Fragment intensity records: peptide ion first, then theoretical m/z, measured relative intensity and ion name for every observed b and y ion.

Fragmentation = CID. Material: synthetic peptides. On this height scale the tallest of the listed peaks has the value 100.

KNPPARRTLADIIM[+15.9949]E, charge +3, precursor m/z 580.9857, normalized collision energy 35
[219.129 0.5] "b4++"
[243.145 2.1] "b2"
[295.096 17.3] "y2"
[340.198 0.6] "b3"
[408.180 3.2] "y3"
[437.251 1.1] "b4"
[461.272 0.9] "b8++"
[508.288 6.2] "b5"
[521.264 6.2] "y4"
[539.284 2.4] "y9++"
[610.847 41.0] "b11++"
[617.335 0.6] "y10++"
[636.291 0.8] "y5"
[652.853 0.9] "y11++"
[664.389 0.7] "b6"
[667.389 10.1] "b12++"
[701.380 2.7] "y12++"
[707.328 1.0] "y6"
[723.931 100.0] "b13++"
[749.906 68.4] "y13++"
[797.448 56.6] "b14++"
[806.927 71.5] "y14++"
[820.412 1.2] "y7"
[820.490 1.2] "b7"
[921.460 0.4] "y8"
[921.538 0.4] "b8"
[1034.622 0.9] "b9"
[1077.561 0.1] "y9"
[1333.770 0.1] "b12"

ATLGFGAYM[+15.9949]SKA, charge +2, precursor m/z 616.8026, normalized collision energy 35
[173.092 0.1] "b2"
[218.150 2.8] "y2"
[286.176 1.5] "b3"
[305.182 9.3] "y3"
[343.198 9.8] "b4"
[372.173 0.1] "y7++"
[445.707 7.1] "y8++"
[452.217 13.4] "y4"
[474.218 1.2] "y9++"
[490.266 26.8] "b5"
[530.760 68.1] "y10++"
[547.287 4.9] "b6"
[572.279 100.0] "b11++"
[581.284 6.8] "y11++"
[686.318 14.6] "y6"
[743.339 85.0] "y7"
[781.388 9.1] "b8"
[890.408 24.6] "y8"
[928.423 15.6] "b9"
[947.429 44.8] "y9"
[1015.455 15.9] "b10"
[1060.513 8.8] "y10"
[1143.550 0.2] "b11"
[1161.561 0.1] "y11"

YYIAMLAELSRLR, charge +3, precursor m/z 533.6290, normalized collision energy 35
[175.119 0.7] "y1"
[266.172 0.2] "y4++"
[288.203 0.6] "y2"
[322.714 0.5] "y5++"
[327.134 20.4] "b2"
[387.235 1.2] "y6++"
[422.754 3.5] "y7++"
[440.218 4.8] "b3"
[444.304 1.5] "y3"
[479.296 4.6] "y8++"
[511.255 5.5] "b4"
[544.816 8.2] "y9++"
[580.334 38.5] "y10++"
[636.876 100.0] "y11++"
[642.296 1.1] "b5"
[644.420 0.4] "y5"
[656.342 0.2] "b11++"
[712.884 0.3] "b12++"
[718.408 17.4] "y12++"
[755.380 0.5] "b6"
[773.463 0.4] "y6"
[826.417 0.3] "b7"
[844.500 0.1] "y7"
[955.459 0.1] "b8"
[1068.543 0.1] "b9"
[1088.625 0.3] "y9"

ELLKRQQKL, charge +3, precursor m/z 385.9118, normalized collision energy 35
[132.102 4.1] "y1"
[194.631 0.1] "y3++"
[243.134 1.2] "b2"
[260.197 0.8] "y2"
[336.711 6.5] "y5++"
[356.218 0.4] "b3"
[388.255 0.1] "y3"
[400.759 8.8] "y6++"
[448.769 7.2] "b7++"
[457.301 19.4] "y7++"
[484.313 0.1] "b4"
[512.817 100.0] "b8++"
[516.314 0.5] "y4"
[640.414 0.1] "b5"
[672.415 0.1] "y5"
[768.473 0.1] "b6"
[896.531 0.2] "b7"

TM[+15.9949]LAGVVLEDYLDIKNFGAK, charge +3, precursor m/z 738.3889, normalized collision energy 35
[211.624 0.2] "y4++"
[218.150 0.2] "y2"
[249.090 5.6] "b2"
[275.171 0.8] "y3"
[332.692 0.1] "y6++"
[362.174 6.3] "b3"
[389.235 2.7] "y7++"
[422.240 1.1] "y4"
[433.212 4.3] "b4"
[490.233 1.3] "b5"
[503.290 2.4] "y9++"
[536.283 3.9] "y5"
[584.822 3.9] "y10++"
[589.301 3.6] "b6"
[642.335 2.4] "y11++"
[664.378 5.1] "y6"
[688.370 4.5] "b7"
[706.856 8.7] "y12++"
[763.398 8.4] "y13++"
[777.462 3.5] "y7"
[801.454 1.3] "b8"
[839.442 5.1] "b15++"
[862.467 8.3] "y15++"
[890.978 29.5] "y16++"
[892.489 6.3] "y8"
[896.464 4.3] "b16++"
[926.496 51.2] "y17++"
[930.496 1.4] "b9"
[983.038 100.0] "y18++"
[998.508 2.8] "b18++"
[1005.573 2.8] "y9"
[1034.027 3.5] "b19++"
[1045.523 1.2] "b10"
[1056.556 2.5] "y19++"
[1168.636 1.5] "y10"
[1208.587 0.4] "b11"
[1283.663 1.2] "y11"
[1321.671 0.4] "b12"
[1436.698 0.4] "b13"
[1549.782 0.2] "b14"
[1624.858 0.1] "y14"

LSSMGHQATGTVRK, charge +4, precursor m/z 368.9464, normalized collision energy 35
[147.113 0.8] "y1"
[152.111 0.1] "y2++"
[187.455 0.1] "y5+++"
[201.123 12.2] "b2"
[221.138 0.1] "y6+++"
[252.169 0.6] "y4++"
[280.679 0.9] "y5++"
[287.503 0.4] "y8+++"
[288.155 0.7] "b3"
[303.214 1.1] "y2"
[307.142 2.9] "b6++"
[331.203 1.3] "y6++"
[333.189 1.5] "y9+++"
[352.197 4.5] "y10+++"
[366.722 0.1] "y7++"
[371.171 0.2] "b7++"
[395.877 0.1] "y11+++"
[402.282 1.1] "y3"
[419.196 21.4] "b4"
[430.751 3.0] "y8++"
[442.891 8.7] "b13+++"
[453.898 100.0] "y13+++"
[476.217 0.4] "b5"
[485.724 0.2] "b10++"
[499.281 0.8] "y9++"
[503.330 0.6] "y4"
[527.791 10.7] "y10++"
[536.248 0.2] "b11++"
[560.352 1.5] "y5"
[593.311 5.3] "y11++"
[613.276 0.2] "b6"
[636.828 0.4] "y12++"
[661.399 0.4] "y6"
[732.436 0.1] "y7"
[812.372 0.1] "b8"
[860.495 0.1] "y8"

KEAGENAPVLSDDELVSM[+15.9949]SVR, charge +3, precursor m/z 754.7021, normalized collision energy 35
[258.127 0.9] "b5++"
[258.145 0.9] "b2"
[274.187 4.5] "y2"
[298.147 1.0] "y5++"
[315.148 0.1] "b6++"
[329.182 1.5] "b3"
[347.681 0.8] "y6++"
[361.219 15.2] "y3"
[386.203 2.2] "b4"
[399.193 1.5] "b8++"
[404.223 1.8] "y7++"
[448.727 3.1] "b9++"
[505.269 4.8] "b10++"
[508.255 23.9] "y4"
[515.246 5.9] "b5"
[526.258 5.2] "y9++"
[595.287 100.0] "y5"
[606.299 5.2] "b12++"
[627.288 6.6] "y11++"
[629.289 4.5] "b6"
[663.812 9.9] "b13++"
[683.830 7.5] "y12++"
[694.355 57.4] "y6"
[700.326 18.2] "b7"
[728.334 25.7] "b14++"
[733.364 17.6] "y13++"
[781.890 13.5] "y14++"
[784.876 33.2] "b15++"
[797.379 1.9] "b8"
[807.439 18.5] "y7"
[817.409 10.8] "y15++"
[834.410 72.3] "b16++"
[877.926 22.9] "b17++"
[896.447 13.8] "b9"
[936.482 6.5] "y8"
[938.951 1.9] "y17++"
[951.443 21.8] "b18++"
[967.462 2.9] "y18++"
[994.959 22.3] "b19++"
[1002.981 2.8] "y19++"
[1009.531 12.9] "b10"
[1044.494 36.5] "b20++"
[1051.509 4.9] "y9"
[1067.502 2.9] "y20++"
[1096.563 3.6] "b11"
[1166.536 4.7] "y10"
[1211.590 1.6] "b12"
[1253.568 6.6] "y11"
[1326.617 0.5] "b13"
[1366.652 1.1] "y12"
[1455.660 0.9] "b14"
[1562.773 0.1] "y14"
[1568.744 0.4] "b15"
[1633.810 0.2] "y15"
[1667.812 0.3] "b16"

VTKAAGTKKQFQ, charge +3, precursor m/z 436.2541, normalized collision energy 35
[147.076 13.0] "y1"
[201.123 10.0] "b2"
[236.150 1.6] "b5++"
[264.661 0.9] "b6++"
[315.184 15.8] "b7++"
[329.218 2.3] "b3"
[339.700 10.6] "y5++"
[379.232 3.3] "b8++"
[390.224 17.2] "y6++"
[418.735 91.7] "y7++"
[422.203 41.4] "y3"
[443.279 3.7] "b9++"
[454.253 21.7] "y8++"
[489.772 20.4] "y9++"
[507.309 54.1] "b10++"
[528.314 9.6] "b6"
[550.298 1.1] "y4"
[553.819 100.0] "y10++"
[580.843 23.9] "b11++"
[604.343 54.2] "y11++"
[629.362 7.0] "b7"

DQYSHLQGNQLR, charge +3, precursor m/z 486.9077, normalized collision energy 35
[175.119 0.5] "y1"
[208.634 0.1] "y3++"
[244.093 9.5] "b2"
[265.656 0.4] "y4++"
[288.203 1.1] "y2"
[294.167 0.6] "y5++"
[316.127 0.1] "b5++"
[358.196 0.8] "y6++"
[372.669 0.4] "b6++"
[407.156 1.8] "b3"
[414.738 1.7] "y7++"
[416.262 1.2] "y3"
[436.698 2.9] "b7++"
[465.209 0.4] "b8++"
[494.188 0.1] "b4"
[522.231 0.3] "b9++"
[526.783 11.5] "y9++"
[530.305 0.8] "y4"
[586.260 0.6] "b10++"
[587.326 6.9] "y5"
[608.315 100.0] "y10++"
[631.247 0.6] "b5"
[642.802 0.4] "b11++"
[672.344 0.2] "y11++"
[715.385 1.8] "y6"
[744.331 0.3] "b6"
[828.469 0.8] "y7"
[872.390 0.2] "b7"
[929.411 0.1] "b8"
[965.528 0.1] "y8"
[1043.454 0.1] "b9"

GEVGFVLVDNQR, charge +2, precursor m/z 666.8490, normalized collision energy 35
[187.071 0.2] "b2"
[286.140 6.3] "b3"
[303.178 5.4] "y2"
[343.161 2.4] "b4"
[372.704 0.3] "y6++"
[417.220 28.3] "y3"
[422.238 0.4] "y7++"
[490.230 21.2] "b5"
[524.283 3.0] "y9++"
[532.247 81.8] "y4"
[573.817 28.1] "y10++"
[589.298 53.8] "b6"
[631.316 75.7] "y5"
[702.382 43.8] "b7"
[744.400 100.0] "y6"
[801.451 54.6] "b8"
[843.468 53.6] "y7"
[916.477 18.5] "b9"
[990.537 10.8] "y8"
[1030.520 5.2] "b10"
[1047.558 22.8] "y9"
[1146.627 1.9] "y10"
[1158.579 5.0] "b11"

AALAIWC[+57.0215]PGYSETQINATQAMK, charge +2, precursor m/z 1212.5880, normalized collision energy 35
[349.190 0.6] "y3"
[440.287 5.2] "b5"
[477.249 2.0] "y4"
[578.297 17.8] "y5"
[626.366 10.8] "b6"
[649.334 4.4] "y6"
[661.324 0.4] "y12++"
[763.377 23.3] "y7"
[771.367 1.4] "y14++"
[786.397 28.9] "b7"
[819.893 8.1] "y15++"
[876.461 17.9] "y8"
[883.449 3.3] "b8"
[899.909 12.9] "y16++"
[940.471 4.0] "b9"
[992.948 13.8] "y17++"
[1004.519 7.0] "y9"
[1049.490 10.4] "y18++"
[1103.534 14.6] "b10"
[1105.567 17.7] "y10"
[1141.551 7.4] "y20++"
[1190.566 10.6] "b11"
[1234.610 8.6] "y11"
[1319.609 3.5] "b12"
[1321.642 29.0] "y12"
[1420.657 90.0] "b13"
[1484.705 8.8] "y13"
[1541.726 5.5] "y14"
[1548.715 6.1] "b14"
[1638.779 100.0] "y15"
[1661.799 11.4] "b15"
[1775.842 3.0] "b16"
[1798.810 38.8] "y16"
[1846.879 4.0] "b17"
[1947.927 2.0] "b18"
[1984.889 14.6] "y17"